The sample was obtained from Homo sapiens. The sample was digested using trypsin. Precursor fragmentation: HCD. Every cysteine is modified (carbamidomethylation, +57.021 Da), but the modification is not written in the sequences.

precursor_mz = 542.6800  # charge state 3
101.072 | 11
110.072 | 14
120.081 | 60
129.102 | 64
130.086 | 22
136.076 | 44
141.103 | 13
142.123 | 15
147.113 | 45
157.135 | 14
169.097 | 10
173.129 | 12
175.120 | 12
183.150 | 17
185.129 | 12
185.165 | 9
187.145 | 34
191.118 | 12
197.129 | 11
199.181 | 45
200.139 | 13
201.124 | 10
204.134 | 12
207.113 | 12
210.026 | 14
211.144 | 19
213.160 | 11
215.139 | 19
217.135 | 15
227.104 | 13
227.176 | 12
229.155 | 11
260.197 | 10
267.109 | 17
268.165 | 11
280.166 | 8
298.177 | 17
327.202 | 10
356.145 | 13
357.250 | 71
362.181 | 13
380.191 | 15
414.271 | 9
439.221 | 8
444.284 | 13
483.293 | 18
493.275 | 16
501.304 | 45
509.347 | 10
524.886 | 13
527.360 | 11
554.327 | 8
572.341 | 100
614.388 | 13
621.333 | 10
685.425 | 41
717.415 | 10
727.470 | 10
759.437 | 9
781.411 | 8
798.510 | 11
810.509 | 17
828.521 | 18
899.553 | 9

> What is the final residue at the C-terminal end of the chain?
Lysine [K].

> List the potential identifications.
LTTVKALTLIAGSPLK
Est. probability: 99%
Other possibilities: none found

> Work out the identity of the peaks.
- y6, 572.34
- y3, 357.25
- y1-H2O, 129.10
- y1, 147.11
- int(LI-CO), 199.18
- y5, 501.30
- y7, 685.43
- a2, 187.15
- y1-NH3, 130.09
- int(PL), 211.14
- b2, 215.14
- b8, 828.52
- y5-H2O, 483.29
- b8-H2O, 810.51
- b3-H2O, 298.18
- int(PL-CO), 183.15
- int(AL-CO), 157.14
- int(KA), 200.14
- b6, 614.39
- y4, 444.28
- int(AL), 185.13
- int(LI), 227.18
- int(TV-CO), 173.13
- b2-H2O, 197.13
- y8, 798.51
- b7, 727.47
- int(TV), 201.12
- y2, 260.20
- y9, 899.55
- int(KALT), 414.27
- y6-H2O, 554.33

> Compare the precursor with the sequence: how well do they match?
The deviation from the calculated m/z of 542.6782 is +3.3 ppm.